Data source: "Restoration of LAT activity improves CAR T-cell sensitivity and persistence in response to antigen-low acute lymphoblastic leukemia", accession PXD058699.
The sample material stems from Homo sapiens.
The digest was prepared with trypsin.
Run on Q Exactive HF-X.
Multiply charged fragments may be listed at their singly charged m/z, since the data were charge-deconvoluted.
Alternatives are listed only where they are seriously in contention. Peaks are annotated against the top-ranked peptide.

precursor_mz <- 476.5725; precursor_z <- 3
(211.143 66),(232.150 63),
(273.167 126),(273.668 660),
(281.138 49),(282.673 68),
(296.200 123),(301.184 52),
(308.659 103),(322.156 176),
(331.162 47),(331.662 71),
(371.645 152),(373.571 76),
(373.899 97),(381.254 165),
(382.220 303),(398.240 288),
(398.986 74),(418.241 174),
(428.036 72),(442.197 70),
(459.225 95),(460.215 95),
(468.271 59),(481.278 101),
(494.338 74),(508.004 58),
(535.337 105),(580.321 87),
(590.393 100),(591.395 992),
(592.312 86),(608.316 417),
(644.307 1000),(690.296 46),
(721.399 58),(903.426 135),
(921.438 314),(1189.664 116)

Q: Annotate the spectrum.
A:
m/z 301.184: y3
m/z 398.240: y4
m/z 382.220: b4
m/z 608.316: b6
m/z 721.399: b7
m/z 481.278: y5-H3PO4
m/z 592.312: b12-H3PO4²⁺
m/z 580.321: a6

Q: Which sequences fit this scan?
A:
  RPAGPELQT(+79.97)PPGK: 99%

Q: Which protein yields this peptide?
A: Inner nuclear membrane protein Man1 (LEMD3, Q9Y2U8), residues 201 to 213.

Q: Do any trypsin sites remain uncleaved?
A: It has none.

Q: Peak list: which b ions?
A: b4, b6 and b7.

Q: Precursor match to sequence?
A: The error is -0.9 ppm relative to the theoretical m/z of 476.5729.